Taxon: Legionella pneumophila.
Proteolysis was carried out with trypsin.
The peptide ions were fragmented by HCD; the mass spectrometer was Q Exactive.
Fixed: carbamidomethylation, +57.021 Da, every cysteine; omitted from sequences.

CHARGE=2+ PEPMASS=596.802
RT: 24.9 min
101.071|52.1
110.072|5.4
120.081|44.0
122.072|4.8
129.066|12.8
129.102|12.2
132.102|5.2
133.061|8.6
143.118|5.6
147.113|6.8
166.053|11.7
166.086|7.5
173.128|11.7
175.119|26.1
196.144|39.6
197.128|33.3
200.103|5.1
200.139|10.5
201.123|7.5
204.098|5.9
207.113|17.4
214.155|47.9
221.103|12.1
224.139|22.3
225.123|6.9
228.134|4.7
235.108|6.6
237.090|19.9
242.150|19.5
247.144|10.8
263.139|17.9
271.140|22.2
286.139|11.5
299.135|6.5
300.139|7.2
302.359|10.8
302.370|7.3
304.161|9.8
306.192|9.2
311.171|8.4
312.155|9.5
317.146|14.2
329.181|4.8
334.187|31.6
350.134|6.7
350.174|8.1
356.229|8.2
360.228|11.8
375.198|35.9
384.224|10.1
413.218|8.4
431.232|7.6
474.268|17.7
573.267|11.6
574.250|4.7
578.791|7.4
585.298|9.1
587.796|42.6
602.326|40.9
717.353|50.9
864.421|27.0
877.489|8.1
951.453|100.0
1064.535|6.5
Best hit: QLSFDQVAER (very high)
Theoretical neutral mass: 1191.5884 Da | Explained intensity: 62% | Cleavages seen: 9 of 9 | Stretches of unproven order: none
Fragment matches: 101.071: a1, 120.081: imm(F), 173.128: LS-CO internal, 175.119: y1, 200.139: QV-CO internal, 201.123: LS internal, 207.113: SF-CO internal, 214.155: a2, 224.139: b2-H2O, 225.123: b2-NH3, 228.134: QV internal, 235.108: SF internal, 242.150: b2, 304.161: y2, 311.171: b3-H2O, 312.155: b3-NH3, 329.181: b3, 350.134: SFD internal, 350.174: y6-H2O++, 375.198: y3, 474.268: y4, 573.267: b5-H2O, 574.250: b5-NH3, 585.298: y5-NH3, 587.796: precursor-H2O++, 602.326: y5, 717.353: y6, 864.421: y7, 951.453: y8, 1064.535: y9